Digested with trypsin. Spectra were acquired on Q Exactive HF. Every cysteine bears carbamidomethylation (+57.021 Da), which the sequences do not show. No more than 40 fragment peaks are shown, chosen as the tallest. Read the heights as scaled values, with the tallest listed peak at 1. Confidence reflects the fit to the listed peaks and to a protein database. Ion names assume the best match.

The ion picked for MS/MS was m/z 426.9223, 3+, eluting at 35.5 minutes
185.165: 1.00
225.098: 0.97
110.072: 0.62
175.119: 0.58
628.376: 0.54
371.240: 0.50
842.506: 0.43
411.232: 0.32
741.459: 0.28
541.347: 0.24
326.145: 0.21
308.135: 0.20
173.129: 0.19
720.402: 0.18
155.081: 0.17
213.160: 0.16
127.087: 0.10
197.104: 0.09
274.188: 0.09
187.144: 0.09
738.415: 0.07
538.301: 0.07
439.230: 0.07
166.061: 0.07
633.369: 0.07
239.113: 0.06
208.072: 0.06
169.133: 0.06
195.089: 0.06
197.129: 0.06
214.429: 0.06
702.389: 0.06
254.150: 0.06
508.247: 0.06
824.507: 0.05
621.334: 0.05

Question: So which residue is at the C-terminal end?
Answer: R (arginine).

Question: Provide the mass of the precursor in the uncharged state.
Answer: The neutral mass is 1277.745 Da, from (m/z − 1.00728) × 3.

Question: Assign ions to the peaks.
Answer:
a2	185.165
SH internal	225.098
imm(H)	110.072
y1	175.119
y6	628.376
y3	371.240
y8	842.506
y4-NH3	411.232
y7	741.459
y5	541.347
SHT internal	326.145
SHT-H2O internal	308.135
b7-H2O	720.402
GP internal	155.081
b2	213.160
GP-CO internal	127.087
SH-CO internal	197.104
y2	274.188
b7	738.415
b5	538.301
SHTL internal	439.230
b6-H2O	633.369
HT internal	239.113
PV-CO internal	169.133
PV internal	197.129
GPV internal	254.150
y8-H2O	824.507

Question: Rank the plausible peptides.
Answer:
  LVSHTLSIGPVR 99%

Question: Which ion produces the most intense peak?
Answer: m/z 185.165 corresponds to a2, i.e. the first 2 residues (LV), charge 1+, minus CO.

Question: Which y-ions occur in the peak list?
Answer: y1, y2, y3, y5, y6, y7 and y8.

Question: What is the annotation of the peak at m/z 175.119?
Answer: The ion y1 gives the peak at m/z 175.119; it corresponds to the last residue (R), charge 1+.